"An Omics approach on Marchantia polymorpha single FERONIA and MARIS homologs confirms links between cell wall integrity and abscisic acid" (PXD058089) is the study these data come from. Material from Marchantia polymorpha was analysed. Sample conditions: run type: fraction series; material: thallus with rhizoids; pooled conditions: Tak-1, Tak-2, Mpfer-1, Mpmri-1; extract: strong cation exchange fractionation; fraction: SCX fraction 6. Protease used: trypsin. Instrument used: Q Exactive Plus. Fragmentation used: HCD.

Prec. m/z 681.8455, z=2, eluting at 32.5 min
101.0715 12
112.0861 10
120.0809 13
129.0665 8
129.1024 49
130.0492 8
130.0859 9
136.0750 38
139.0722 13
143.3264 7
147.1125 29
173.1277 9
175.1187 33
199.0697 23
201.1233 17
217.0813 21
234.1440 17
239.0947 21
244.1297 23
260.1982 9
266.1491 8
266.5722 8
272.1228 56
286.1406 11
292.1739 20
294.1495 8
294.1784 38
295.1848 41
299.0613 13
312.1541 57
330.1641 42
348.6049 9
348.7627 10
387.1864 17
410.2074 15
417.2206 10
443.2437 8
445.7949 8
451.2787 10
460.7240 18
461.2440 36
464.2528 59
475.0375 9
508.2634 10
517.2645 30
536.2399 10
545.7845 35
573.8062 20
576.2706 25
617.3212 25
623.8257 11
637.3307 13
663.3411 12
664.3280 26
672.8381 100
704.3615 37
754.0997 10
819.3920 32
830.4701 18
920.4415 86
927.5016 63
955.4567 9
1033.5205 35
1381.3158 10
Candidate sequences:
#1 ESLLTDKDATNR (prob. 99%)
Mods: none; Mass error: -1.6 ppm; Backbone bonds with an ion: 9 of 11; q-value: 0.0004; Protein: Essential protein Yae1 N-terminal domain-containing protein (AXG93_4343s1290, A0A176VVP2); Residues: 101-112; Protein's organism: Marchantia polymorpha; Residues the ladder does not order: A9-N11
Matched peaks:
immonium R-NH3	112.0861
int(SL-CO)	173.1277
y1	175.1187
b2-H2O	199.0697
int(SL)	201.1233
b2	217.0813
int(DK)	244.1297
b3-H2O	312.1541
b3	330.1641
b4	443.2437
y8^2	460.7240
y4	461.2440
y9-H2O^2	508.2634
y9^2	517.2645
y10^2	573.8062
y5	576.2706
y11^2	617.3212
parent-H2O^2	672.8381
y6	704.3615
y7	819.3920
y8	920.4415
y9	1033.5205